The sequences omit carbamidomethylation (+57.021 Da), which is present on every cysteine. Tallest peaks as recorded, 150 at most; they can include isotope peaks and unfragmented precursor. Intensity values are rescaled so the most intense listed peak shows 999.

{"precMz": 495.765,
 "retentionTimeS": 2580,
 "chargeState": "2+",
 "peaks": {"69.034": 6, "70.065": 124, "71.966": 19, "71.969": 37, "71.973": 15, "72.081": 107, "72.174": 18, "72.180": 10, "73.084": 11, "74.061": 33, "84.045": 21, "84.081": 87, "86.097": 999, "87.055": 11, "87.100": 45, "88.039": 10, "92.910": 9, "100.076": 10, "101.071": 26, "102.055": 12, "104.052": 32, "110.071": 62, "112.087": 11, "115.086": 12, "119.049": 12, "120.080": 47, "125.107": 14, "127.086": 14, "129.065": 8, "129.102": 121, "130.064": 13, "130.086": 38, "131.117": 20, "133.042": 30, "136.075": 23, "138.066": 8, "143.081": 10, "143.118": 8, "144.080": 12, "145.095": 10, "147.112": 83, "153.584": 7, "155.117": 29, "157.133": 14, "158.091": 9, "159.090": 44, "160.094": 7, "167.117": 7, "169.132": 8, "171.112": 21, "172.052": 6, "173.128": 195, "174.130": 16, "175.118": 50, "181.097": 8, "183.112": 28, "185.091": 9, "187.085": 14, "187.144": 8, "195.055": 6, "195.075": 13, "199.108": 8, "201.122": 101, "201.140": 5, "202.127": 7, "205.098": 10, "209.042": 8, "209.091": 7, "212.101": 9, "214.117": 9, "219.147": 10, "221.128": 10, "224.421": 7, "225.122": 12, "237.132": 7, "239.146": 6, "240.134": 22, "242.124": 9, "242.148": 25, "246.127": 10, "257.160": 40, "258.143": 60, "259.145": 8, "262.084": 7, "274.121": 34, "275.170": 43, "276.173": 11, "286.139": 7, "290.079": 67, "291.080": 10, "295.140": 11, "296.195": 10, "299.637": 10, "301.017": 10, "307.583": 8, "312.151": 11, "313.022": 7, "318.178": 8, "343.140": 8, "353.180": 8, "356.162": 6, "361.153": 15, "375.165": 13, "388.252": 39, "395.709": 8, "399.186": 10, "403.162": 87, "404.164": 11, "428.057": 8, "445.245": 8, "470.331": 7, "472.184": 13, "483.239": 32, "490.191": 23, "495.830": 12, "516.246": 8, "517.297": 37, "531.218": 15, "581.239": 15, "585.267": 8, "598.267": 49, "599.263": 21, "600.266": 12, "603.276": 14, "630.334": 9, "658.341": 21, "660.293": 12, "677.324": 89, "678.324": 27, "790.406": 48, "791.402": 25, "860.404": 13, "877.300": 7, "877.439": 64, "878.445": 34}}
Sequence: LSLCELQK (very strong, 99%)
Elemental formula: C42H75N11O14S | Intensity explained: 65% | Bonds covered: 7 of 7 | Source protein: Glutamyl-tRNA(Gln) amidotransferase subunit A (gatA, A0A0K2GG32) | Neutral mass: 989.515 Da | Stretches of unproven order: none
Peak identities: 84.05 immonium E-H2O | 84.08 immonium K-NH3 | 86.10 immonium L/I | 87.10 immonium L/I isotope | 101.07 immonium Q | 102.06 immonium E | 129.10 y1-H2O | 130.09 y1-NH3 | 133.04 immonium C(cam) | 147.11 y1 | 173.13 a2 | 174.13 a2 isotope | 183.11 b2-H2O | 201.12 b2 | 202.13 b2 isotope | 242.15 int LQ | 246.13 int LC-CO | 257.16 y2-H2O | 258.14 y2-NH3 | 259.15 y2-NH3 isotope | 262.08 int CE-CO | 274.12 int LC | 275.17 y2 | 276.17 y2 isotope | 290.08 int CE | 291.08 int CE isotope | 296.20 b3-H2O | 343.14 int SLC-H2O | 361.15 int SLC | 388.25 y3 | 395.71 y6(2+) | 403.16 int LCE | 404.16 int LCE isotope | 490.19 int SLCE | 516.25 int LCEL | 517.30 y4 | 531.22 int CELQ | 585.27 b5-H2O | 603.28 b5 | 660.29 y5-NH3 | 677.32 y5 | 678.32 y5 isotope | 790.41 y6 | 791.40 y6 isotope | 860.40 y7-NH3 | 877.44 y7 | 878.45 y7 isotope

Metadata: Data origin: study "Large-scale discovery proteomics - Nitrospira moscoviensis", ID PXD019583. The analysed material came from Nitrospira moscoviensis. The enzyme used for digestion was trypsin. Instrument: Q Exactive.